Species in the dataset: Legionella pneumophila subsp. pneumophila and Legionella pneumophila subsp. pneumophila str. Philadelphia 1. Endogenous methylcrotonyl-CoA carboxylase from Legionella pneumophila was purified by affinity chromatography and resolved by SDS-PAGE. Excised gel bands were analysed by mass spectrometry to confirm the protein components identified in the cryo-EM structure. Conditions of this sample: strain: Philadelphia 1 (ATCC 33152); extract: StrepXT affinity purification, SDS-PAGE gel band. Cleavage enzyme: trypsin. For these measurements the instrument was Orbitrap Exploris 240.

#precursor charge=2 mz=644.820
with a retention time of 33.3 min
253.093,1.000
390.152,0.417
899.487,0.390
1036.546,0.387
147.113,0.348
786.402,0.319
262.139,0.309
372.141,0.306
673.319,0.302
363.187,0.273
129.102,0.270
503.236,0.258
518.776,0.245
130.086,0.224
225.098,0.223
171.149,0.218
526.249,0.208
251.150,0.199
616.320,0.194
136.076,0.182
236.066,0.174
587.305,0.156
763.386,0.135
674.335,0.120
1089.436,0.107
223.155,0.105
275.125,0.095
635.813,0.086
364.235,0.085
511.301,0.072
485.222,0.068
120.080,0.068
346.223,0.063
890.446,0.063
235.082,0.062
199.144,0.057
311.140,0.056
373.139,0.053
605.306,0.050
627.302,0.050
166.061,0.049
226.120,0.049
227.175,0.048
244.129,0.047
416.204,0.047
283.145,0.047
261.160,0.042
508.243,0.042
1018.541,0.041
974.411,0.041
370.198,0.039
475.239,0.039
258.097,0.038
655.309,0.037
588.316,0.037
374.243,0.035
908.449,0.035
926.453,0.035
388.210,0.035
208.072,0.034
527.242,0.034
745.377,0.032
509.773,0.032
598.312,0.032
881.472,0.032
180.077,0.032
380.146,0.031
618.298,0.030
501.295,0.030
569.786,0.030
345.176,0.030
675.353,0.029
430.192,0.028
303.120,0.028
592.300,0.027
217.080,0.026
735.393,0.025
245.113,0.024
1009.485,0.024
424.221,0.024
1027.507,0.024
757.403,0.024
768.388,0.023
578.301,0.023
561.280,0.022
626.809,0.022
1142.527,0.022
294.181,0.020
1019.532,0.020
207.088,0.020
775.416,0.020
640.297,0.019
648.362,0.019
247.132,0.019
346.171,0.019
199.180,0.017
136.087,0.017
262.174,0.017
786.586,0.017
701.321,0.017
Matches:
1) DHHLIFYTDK	0.99
Modified residues: none
Formula: C60H85N15O17
Calculated mass: 1287.6248 Da
Intensity explained: 82%
Protein: Biotin carboxylase (lpg1829, Q5ZUG9)
Taxon: Legionella pneumophila
Explained peaks: 120.080 (immonium F), 129.102 (y1-H2O), 130.086 (y1-NH3), 136.076 (immonium Y), 147.113 (y1), 199.180 (int LI-CO), 217.080 (int TD), 223.155 (int HL-CO), 225.098 (a2), 227.175 (int LI), 235.082 (b2-H2O), 244.129 (y2-H2O), 245.113 (y2-NH3), 247.132 (int HH-CO), 251.150 (int HL), 253.093 (b2), 261.160 (int IF), 262.139 (y2), 275.125 (int HH), 283.145 (int FY-CO), 311.140 (int FY), 345.176 (y3-H2O), 363.187 (y3), 364.235 (int HLI), 372.141 (b3-H2O), 374.243 (int LIF), 380.146 (int YTD), 388.210 (int HHL), 390.152 (b3), 424.221 (int IFY), 475.239 (a4), 485.222 (b4-H2O), 501.295 (int HHLI), 503.236 (b4), 508.243 (y4-H2O), 509.773 (y8-H2O^2), 511.301 (int HLIF), 518.776 (y8^2), 526.249 (y4), 578.301 (y9-H2O^2), 587.305 (y9^2), 598.312 (b5-H2O), 616.320 (b5), 635.813 (precursor-H2O^2), 655.309 (y5-H2O), 673.319 (y5), 735.393 (a6), 745.377 (b6-H2O), 763.386 (b6), 768.388 (y6-H2O), 786.402 (y6), 881.472 (y7-H2O), 899.487 (y7), 908.449 (b7-H2O), 926.453 (b7), 1009.485 (b8-H2O), 1018.541 (y8-H2O), 1027.507 (b8), 1036.546 (y8), 1142.527 (b9)